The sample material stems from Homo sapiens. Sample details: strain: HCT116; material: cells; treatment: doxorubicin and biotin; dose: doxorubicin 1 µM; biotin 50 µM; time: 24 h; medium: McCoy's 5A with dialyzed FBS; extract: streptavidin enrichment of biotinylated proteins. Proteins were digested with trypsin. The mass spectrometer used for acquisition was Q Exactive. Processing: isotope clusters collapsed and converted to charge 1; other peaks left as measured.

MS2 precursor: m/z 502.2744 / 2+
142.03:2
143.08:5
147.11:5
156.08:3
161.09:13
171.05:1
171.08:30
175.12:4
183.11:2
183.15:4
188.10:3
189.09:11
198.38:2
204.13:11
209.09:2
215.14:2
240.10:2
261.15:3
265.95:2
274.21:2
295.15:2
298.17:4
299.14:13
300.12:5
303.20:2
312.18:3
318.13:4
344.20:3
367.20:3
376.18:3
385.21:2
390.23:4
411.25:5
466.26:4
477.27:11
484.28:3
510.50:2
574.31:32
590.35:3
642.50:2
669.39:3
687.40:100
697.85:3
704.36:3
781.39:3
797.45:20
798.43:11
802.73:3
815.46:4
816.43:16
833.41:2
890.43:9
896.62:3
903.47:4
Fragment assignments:
147.11	y1+
204.13	y2+
303.20	y3+
390.23	y4+
477.27	y5+
590.35	y6+
687.40	y7+
344.20	y7++
815.46	y8+
189.09	b2+
669.39	y7-H2O+
797.45	y8-H2O+
798.43	y8-NH3+
171.08	b2-H2O+
299.14	b3-H2O+
300.12	b3-NH3+
161.09	a2+
298.17	internal PIS
385.21	internal PISS
Proposed peptide: STQPISSVGK (firm)
Modifications: none
Formula: C42H74N12O16
Calculated mass: 1002.5346 Da
Bond coverage: 8 of 9
Source protein: E3 ubiquitin-protein ligase RBBP6 (RBBP6, Q7Z6E9)
Residues the ladder does not order: S1-T2